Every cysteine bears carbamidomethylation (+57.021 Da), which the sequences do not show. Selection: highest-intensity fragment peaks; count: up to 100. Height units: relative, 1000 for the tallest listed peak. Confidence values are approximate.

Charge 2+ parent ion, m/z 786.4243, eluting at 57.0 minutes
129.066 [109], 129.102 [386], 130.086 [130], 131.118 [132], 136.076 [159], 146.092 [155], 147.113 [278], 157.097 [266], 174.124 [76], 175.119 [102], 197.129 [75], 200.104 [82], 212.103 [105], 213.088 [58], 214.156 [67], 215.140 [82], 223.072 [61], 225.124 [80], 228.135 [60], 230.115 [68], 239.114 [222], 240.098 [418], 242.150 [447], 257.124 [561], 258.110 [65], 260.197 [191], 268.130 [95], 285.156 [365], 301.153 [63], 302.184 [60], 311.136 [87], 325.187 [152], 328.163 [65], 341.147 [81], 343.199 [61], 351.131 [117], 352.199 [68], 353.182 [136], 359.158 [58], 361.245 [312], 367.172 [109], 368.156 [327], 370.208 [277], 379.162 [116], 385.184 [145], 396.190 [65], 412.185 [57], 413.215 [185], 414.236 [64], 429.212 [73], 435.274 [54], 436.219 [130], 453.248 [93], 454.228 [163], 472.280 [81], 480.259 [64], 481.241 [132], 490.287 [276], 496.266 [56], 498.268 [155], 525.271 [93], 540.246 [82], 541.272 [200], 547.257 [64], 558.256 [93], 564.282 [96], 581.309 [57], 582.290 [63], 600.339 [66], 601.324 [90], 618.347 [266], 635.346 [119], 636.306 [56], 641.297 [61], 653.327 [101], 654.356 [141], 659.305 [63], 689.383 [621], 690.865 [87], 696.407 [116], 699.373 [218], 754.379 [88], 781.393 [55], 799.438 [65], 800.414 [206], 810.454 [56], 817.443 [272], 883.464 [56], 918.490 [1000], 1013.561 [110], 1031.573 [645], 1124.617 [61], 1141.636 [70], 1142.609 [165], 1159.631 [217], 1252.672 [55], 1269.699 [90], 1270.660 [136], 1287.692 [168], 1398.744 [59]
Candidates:
1. [Carbamyl]-LQQQLTQAQETLK	0.99
PTMs: carbamylation on the N-terminus | Molecular formula: C66H114N20O24 | Calculated mass: 1570.8315 Da | Matched intensity: 70% | Bonds covered: 12 of 12 | Protein match: Transducin beta-like protein 2 (TBL2, Q9Y4P3) | Residues: 428-440 | Organism: Homo sapiens | Measured neutral mass: 1570.834 Da | Order taken from the database: none
Peak labels: a1 = 129.102, y1-NH3 = 130.086, y1 = 147.113, b1 = 157.097, int(LT-H2O) = 197.129, int(QA) = 200.104, int(TQ-H2O) = 212.103, int(QL-CO) = 214.156, int(LT) = 215.140, int(TQ) = 230.115, int(QE-H2O) = 240.098, int(QL) = 242.150, int(QQ) = 257.124, int(QE) = 258.110, y2 = 260.197, b2-NH3 = 268.130, b2 = 285.156, int(TQA) = 301.153, int(QLT-H2O) = 325.187, int(QAQ) = 328.163, int(QET-H2O) = 341.147, int(QLT) = 343.199, int(QET) = 359.158, y3 = 361.245, int(QQL) = 370.208, int(QQQ) = 385.184, b3-NH3 = 396.190, b3 = 413.215, int(LTQA) = 414.236, int(TQAQ) = 429.212, y4-H2O = 472.280, y4 = 490.287, int(QQQL) = 498.268, b4 = 541.272, y5-H2O = 600.339, y5-NH3 = 601.324, y5 = 618.347, y11-H2O++ = 635.346, b5 = 654.356, y6 = 689.383, y12-H2O++ = 699.373, y7-H2O = 799.438, y7-NH3 = 800.414, y7 = 817.443, b7 = 883.464, y8 = 918.490, y9-H2O = 1013.561, y9 = 1031.573, y10-NH3 = 1142.609, y10 = 1159.631, y11-NH3 = 1270.660, y11 = 1287.692

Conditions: The specimen is from Homo sapiens. The sample: clinical group: histologically normal; time: adult; material: monocytes; extract: basic reversed-phase peptide fractionation; method: basic reversed-phase fractionation, LTQ Orbitrap Elite; fraction: 09. Proteins were proteolysed with trypsin. Ions fragmented via HCD.